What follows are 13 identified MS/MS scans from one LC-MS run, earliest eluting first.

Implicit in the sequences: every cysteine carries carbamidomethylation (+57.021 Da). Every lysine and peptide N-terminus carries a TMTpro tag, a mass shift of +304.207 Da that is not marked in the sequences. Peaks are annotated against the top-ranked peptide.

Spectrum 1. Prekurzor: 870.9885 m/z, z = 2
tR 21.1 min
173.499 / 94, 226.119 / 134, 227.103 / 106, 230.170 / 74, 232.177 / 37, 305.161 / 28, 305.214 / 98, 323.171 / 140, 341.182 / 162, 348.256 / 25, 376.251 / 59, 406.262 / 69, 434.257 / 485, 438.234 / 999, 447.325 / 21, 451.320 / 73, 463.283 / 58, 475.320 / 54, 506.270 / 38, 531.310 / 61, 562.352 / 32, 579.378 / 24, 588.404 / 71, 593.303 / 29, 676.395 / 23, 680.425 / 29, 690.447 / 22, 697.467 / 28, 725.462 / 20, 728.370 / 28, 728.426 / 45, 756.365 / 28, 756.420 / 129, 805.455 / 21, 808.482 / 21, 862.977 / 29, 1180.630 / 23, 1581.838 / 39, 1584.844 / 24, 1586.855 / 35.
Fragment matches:
y1	451.320
y2	579.378
y3	680.425
y4	808.482
b1	376.251
b2	463.283
b3	562.352
b4	676.395
a1	348.256
whole tag	305.214
What it could be:
  ASVNGAEQTQK | probable, 90%
Share of listed intensity explained: 13%

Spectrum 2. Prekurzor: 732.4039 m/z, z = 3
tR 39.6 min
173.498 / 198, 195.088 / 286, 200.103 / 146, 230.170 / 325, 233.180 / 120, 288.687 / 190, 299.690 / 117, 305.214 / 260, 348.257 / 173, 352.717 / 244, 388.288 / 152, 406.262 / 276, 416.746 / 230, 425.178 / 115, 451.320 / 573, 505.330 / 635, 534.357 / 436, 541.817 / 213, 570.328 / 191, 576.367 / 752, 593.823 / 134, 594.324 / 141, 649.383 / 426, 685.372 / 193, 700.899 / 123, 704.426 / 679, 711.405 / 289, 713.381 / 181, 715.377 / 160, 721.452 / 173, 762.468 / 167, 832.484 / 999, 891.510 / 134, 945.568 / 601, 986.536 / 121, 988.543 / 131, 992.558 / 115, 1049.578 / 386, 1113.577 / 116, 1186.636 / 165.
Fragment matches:
y1	451.320
y3	713.381
y7	1113.577
b1	406.262
b2	505.330
b3	576.367
b4	704.426
b5	832.484
b6	945.568
b7^2+	541.817
b8^2+	570.328
b10^2+	685.372
y2-CH4SO	534.357
y3-CH4SO	649.383
y4-CH4SO	762.468
y5-CH4SO	891.510
y6-CH4SO	992.558
y7-CH4SO	1049.578
y8-CH4SO	1186.636
int. HG	195.088
int. AQ	200.103
int. HGTE	425.178
whole tag	305.214
What it could be:
  TVAQQIHGTEIDM[Oxidation]K | secure, 99%
Share of listed intensity explained: 73%

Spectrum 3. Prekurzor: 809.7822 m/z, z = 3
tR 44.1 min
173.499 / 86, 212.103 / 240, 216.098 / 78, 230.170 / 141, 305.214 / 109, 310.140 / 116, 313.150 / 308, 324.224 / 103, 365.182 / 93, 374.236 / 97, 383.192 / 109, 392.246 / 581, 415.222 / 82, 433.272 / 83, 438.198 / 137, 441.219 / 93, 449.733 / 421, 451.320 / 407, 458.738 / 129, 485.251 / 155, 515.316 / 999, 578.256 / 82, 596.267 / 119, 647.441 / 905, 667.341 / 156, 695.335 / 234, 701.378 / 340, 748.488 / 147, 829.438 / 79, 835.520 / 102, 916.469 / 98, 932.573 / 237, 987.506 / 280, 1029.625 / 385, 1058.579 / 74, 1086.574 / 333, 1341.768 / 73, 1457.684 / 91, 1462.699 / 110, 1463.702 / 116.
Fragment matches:
y1	451.320
y3	647.441
y3^2+	324.224
y4	748.488
y5	835.520
y6	932.573
y7	1029.625
y7^2+	515.316
y10	1341.768
b1	392.246
b4	701.378
b5	829.438
b6	916.469
b7	987.506
b8	1086.574
a8	1058.579
int. PN	212.103
int. QS	216.098
int. PPD	310.140
int. PNT	313.150
int. TPPS	383.192
int. PPDQ	438.198
int. PPDQSA	596.267
whole tag	305.214
What it could be:
  SPPDQSAVPNTPPSTPVK | secure, 99%
Share of listed intensity explained: 75%

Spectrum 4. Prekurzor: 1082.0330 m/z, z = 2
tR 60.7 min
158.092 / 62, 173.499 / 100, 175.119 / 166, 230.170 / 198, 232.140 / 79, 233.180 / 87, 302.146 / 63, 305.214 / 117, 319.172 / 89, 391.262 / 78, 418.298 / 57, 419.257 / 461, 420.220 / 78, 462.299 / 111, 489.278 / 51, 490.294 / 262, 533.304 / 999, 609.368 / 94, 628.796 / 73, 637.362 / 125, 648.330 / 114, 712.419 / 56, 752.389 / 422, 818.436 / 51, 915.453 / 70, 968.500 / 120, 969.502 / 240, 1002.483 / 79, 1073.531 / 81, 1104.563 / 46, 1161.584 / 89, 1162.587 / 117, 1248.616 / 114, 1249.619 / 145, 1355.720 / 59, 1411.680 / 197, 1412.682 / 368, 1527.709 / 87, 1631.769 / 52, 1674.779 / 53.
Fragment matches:
y1	175.119
y2	232.140
y3	319.172
y4	420.220
y5	533.304
y6	648.330
y8	818.436
y12	1104.563
y13	1161.584
y14	1248.616
y15	1411.680
b1	419.257
b2	490.294
b3	637.362
b4	752.389
b5	915.453
b6	1002.483
y1-NH3	158.092
y3-NH3	302.146
a1	391.262
a2	462.299
a3	609.368
precursor-NH3^2+	1073.531
whole tag	305.214
y13 isotope	1162.587
y14 isotope	1249.619
What it could be:
  NAFDYSGGTGAAVDLTSGR | secure, 99%
Share of listed intensity explained: 73%

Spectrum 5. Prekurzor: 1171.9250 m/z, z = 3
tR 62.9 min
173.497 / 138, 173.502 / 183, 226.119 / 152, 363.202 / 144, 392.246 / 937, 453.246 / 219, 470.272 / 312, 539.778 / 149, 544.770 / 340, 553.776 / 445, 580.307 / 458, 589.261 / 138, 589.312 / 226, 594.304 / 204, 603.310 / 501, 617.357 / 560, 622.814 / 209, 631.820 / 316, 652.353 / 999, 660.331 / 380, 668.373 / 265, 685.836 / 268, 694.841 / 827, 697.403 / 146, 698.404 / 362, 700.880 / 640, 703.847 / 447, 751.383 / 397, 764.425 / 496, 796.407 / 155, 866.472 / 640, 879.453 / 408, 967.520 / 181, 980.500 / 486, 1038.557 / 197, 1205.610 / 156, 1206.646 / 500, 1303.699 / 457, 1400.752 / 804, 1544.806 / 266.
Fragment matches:
y4	470.272
y6	668.373
y8	866.472
y9	967.520
y10	1038.557
y12	1206.646
y13	1303.699
y13^2+	652.353
y14	1400.752
y14^2+	700.880
y16	1544.806
b1	392.246
b4	617.357
b5	764.425
b6	879.453
y4-NH3	453.246
b10-CH4SO	1205.610
int. PGA	226.119
int. PPPA	363.202
What it could be:
  SPGAFDM[Oxidation]SGVGGSLAESVGSPPPAATPTPTPPTR | probable, 90%
Share of listed intensity explained: 55%

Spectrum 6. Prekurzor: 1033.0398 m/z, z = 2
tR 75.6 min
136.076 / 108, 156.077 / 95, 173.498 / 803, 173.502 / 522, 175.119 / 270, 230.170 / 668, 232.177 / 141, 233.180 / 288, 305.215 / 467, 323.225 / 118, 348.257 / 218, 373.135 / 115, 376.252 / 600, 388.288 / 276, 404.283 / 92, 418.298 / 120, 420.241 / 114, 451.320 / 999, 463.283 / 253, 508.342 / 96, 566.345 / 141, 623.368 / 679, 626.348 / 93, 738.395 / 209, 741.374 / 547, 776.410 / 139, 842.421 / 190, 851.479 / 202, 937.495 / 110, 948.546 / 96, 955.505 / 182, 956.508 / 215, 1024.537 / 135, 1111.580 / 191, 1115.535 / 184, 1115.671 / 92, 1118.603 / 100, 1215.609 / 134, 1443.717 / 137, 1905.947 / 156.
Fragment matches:
y1	451.320
y2	566.345
y3	623.368
y4	738.395
y5	851.479
b1	376.252
b2	463.283
b3	626.348
b4	741.374
b5	842.421
b6	955.505
b7	1115.535
b6-H2O	937.495
a1	348.257
precursor-NH3^2+	1024.537
imm(Y)	136.076
whole tag	305.215
b6 isotope	956.508
What it could be:
  ASYDTLCVLDGDK | secure, 99%
Share of listed intensity explained: 54%

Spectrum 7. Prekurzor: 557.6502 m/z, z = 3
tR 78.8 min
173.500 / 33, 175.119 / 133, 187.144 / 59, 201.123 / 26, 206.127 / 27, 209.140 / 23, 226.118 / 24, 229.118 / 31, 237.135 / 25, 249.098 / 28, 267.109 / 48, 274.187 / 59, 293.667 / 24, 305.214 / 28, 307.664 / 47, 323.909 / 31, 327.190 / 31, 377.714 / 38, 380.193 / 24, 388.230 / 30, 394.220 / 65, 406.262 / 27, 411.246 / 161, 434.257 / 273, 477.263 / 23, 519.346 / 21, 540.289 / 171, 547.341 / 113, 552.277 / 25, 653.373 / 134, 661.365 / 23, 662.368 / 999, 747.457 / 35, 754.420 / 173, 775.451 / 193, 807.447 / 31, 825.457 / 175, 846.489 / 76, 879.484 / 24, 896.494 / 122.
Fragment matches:
y1	175.119
y2	274.187
y3	411.246
y3^2+	206.127
y4	540.289
y5	653.373
y5^2+	327.190
y6	754.420
y6^2+	377.714
y7	825.457
y8	896.494
b1	434.257
b2	547.341
b3	662.368
b4	775.451
b5	846.489
y3-NH3	394.220
y7-H2O	807.447
a1	406.262
a2	519.346
a4	747.457
int. ID-CO	201.123
int. HV-CO	209.140
int. ID	229.118
int. HV	237.135
int. EH-H2O	249.098
int. EH	267.109
int. LEH	380.193
whole tag	305.214
What it could be:
  EIDIAATLEHVR | secure, 99%
Share of listed intensity explained: 91%

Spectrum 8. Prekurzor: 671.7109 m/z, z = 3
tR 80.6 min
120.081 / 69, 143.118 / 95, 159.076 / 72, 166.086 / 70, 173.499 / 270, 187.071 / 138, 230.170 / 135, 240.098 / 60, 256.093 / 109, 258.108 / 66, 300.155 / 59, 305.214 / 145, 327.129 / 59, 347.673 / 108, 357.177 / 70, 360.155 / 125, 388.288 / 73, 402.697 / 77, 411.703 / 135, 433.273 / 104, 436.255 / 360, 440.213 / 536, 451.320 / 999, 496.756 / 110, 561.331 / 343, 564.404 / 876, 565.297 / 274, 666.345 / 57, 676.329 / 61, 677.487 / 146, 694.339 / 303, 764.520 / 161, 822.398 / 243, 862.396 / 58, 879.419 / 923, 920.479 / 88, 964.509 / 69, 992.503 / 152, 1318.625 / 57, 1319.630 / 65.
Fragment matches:
y1	451.320
y2	564.404
y3	677.487
y4	764.520
b1	436.255
b2	565.297
b3	694.339
b4	822.398
b5	879.419
b6	992.503
b3-H2O	676.329
b5-NH3	862.396
b10-H2O	1318.625
a3	666.345
a6	964.509
int. AS	159.076
int. AD	187.071
int. EQ-H2O	240.098
int. EQ	258.108
int. LAD	300.155
int. GLAD	357.177
whole tag	305.214
b10-H2O isotope	1319.630
What it could be:
  MEEQGLADASLLK | secure, 99%
Share of listed intensity explained: 68%

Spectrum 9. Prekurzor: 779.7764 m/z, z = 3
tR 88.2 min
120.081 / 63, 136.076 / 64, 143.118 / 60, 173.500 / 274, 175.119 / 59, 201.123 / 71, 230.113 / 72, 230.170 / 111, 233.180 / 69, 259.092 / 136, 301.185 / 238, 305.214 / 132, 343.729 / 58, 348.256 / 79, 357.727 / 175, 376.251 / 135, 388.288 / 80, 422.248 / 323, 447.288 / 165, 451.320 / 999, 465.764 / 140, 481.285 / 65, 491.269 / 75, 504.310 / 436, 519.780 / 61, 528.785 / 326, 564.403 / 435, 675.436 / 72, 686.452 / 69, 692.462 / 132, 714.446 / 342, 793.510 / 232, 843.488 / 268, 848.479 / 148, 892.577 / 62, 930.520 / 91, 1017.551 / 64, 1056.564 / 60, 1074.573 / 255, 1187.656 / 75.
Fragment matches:
y1	451.320
y2	564.403
y3	692.462
y4	793.510
y5	892.577
b1	376.251
b2	447.288
b3	504.310
b5	714.446
b6	843.488
b7	930.520
b8	1017.551
b9	1074.573
b10	1187.656
y3-NH3	675.436
b9-H2O	1056.564
a1	348.256
a5	686.452
int. VT	201.123
int. TQ	230.113
int. EE	259.092
whole tag	305.214
What it could be:
  AAGPLESSGIEEVTQLK | secure, 99%
Share of listed intensity explained: 65%

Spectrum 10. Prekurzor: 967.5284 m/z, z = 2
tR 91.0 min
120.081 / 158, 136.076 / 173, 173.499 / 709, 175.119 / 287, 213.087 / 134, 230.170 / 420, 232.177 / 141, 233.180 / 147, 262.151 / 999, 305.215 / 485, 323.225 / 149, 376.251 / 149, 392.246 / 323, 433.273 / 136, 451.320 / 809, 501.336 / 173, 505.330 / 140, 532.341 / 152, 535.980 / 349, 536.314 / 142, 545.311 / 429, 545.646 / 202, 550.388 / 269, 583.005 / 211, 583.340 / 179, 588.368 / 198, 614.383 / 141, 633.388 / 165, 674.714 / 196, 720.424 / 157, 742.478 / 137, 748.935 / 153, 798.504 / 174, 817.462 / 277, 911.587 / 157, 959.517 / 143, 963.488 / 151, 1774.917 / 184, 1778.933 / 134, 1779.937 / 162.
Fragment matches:
y1	175.119
y2	262.151
b1	392.246
b2	505.330
b3	633.388
whole tag	305.215
What it could be:
  SLQQQLEALELDSR | probable, 90%
Share of listed intensity explained: 24%

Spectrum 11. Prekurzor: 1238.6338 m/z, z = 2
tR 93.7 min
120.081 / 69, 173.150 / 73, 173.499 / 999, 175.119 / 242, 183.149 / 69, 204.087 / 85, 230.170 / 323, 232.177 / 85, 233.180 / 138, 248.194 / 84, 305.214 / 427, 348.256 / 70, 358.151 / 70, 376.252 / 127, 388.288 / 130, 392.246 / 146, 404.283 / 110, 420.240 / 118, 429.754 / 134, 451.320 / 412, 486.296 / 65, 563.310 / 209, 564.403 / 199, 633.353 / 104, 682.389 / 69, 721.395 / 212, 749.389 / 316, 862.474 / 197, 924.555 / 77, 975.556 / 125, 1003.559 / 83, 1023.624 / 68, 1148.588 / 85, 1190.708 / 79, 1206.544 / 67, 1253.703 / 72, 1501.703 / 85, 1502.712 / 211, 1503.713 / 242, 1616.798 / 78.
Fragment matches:
y1	175.119
y13	1501.703
b1	392.246
b3	563.310
b4	749.389
b5	862.474
b6	975.556
a4	721.395
int. NGW	358.151
whole tag	305.214
What it could be:
  SNGWILPTVYQGMYNATTR | probable, 90%
Share of listed intensity explained: 31%

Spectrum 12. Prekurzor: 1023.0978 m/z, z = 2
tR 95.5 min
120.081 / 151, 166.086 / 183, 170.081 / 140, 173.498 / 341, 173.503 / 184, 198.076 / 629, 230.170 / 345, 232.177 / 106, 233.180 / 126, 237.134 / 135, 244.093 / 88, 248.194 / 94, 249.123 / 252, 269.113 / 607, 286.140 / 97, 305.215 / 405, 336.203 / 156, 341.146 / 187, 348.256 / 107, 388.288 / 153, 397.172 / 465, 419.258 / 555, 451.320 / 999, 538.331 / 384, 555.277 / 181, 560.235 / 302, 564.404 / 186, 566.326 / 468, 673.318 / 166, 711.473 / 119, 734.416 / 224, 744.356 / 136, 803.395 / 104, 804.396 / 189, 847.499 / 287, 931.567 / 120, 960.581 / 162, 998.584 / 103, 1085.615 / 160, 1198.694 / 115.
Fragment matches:
y1	451.320
y2	564.404
y3	711.473
y6	998.584
y7	1085.615
y8	1198.694
b1	419.258
b2	566.326
b4	734.416
b5	847.499
b6	960.581
a2	538.331
imm(F)	120.081
whole tag	305.215
What it could be:
  NFPALLSTGEFLK | secure, 99%
Share of listed intensity explained: 44%

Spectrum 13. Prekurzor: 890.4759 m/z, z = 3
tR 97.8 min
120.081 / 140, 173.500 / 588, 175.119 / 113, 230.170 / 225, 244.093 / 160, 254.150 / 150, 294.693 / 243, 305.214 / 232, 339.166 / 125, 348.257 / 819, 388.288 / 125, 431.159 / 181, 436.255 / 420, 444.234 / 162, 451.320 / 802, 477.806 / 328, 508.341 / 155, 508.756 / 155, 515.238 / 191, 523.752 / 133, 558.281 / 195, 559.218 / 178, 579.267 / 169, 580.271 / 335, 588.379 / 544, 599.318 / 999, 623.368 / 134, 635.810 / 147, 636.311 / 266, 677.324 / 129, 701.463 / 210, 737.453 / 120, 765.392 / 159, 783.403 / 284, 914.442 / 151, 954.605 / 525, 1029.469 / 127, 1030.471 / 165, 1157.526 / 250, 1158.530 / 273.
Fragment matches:
y1	451.320
y2	508.341
y3	623.368
b2	580.271
b3	677.324
imm(F)	120.081
whole tag	305.214
What it could be:
  CDPPLEVTDLFVDIQDGK | probable, 90%
Share of listed intensity explained: 18%

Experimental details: Sample: Rattus norvegicus. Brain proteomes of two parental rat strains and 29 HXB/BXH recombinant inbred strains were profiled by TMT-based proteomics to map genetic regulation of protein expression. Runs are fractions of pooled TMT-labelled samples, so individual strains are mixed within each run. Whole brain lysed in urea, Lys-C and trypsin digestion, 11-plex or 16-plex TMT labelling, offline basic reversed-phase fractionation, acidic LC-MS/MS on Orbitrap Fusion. Experimental condition: material: whole brain. Proteolysis was carried out with trypsin. MS2 spectra: HCD, acquired on Orbitrap Fusion.